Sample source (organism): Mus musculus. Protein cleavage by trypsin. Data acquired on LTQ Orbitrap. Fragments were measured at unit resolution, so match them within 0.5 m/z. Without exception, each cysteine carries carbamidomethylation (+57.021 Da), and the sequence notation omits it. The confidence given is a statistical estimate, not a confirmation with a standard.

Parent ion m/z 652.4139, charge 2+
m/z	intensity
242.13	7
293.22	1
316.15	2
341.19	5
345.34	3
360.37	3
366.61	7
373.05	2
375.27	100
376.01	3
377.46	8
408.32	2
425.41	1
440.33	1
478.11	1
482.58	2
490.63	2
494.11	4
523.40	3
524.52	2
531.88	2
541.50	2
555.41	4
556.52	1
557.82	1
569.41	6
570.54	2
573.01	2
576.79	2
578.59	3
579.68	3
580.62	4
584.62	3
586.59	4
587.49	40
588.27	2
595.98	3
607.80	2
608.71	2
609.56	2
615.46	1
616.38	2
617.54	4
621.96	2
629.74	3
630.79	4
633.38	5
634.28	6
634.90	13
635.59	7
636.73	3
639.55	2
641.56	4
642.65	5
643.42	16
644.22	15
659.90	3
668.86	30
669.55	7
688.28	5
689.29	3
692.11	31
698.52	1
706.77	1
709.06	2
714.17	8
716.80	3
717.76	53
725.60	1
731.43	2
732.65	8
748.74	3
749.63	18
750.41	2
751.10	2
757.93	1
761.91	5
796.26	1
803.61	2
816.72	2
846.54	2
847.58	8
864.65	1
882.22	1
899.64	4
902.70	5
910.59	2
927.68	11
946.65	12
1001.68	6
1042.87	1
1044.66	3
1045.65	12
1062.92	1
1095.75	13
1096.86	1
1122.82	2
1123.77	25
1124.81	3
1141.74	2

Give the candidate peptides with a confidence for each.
{"LQVVDR[Label:13C(6)]PLPVR[Label:13C(6)]": "secure, 99%"}

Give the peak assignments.
y6²⁺ 375.27 | y5 587.49 | b10 1123.77 | y6 749.63 | prec-H2O²⁺ 643.42 | a10 1095.75 | y8-NH3 946.65 | b8 927.68 | y7-NH3 847.58 | y6-NH3 732.65 | y3 377.46 | b5 555.41 | a8 899.64 | b10+i 1124.81 | y3-NH3 360.37 | y10²⁺ 595.98 | b5+i 556.52

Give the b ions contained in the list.
b5, b8 and b10.

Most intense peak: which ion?
At m/z 375.27: y6²⁺, corresponding to the last 6 residues (RPLPVR), charge 2+.

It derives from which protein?
Fatty acid synthase (Fasn, P19096), residues 374 to 384.

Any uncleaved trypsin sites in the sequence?
Zero.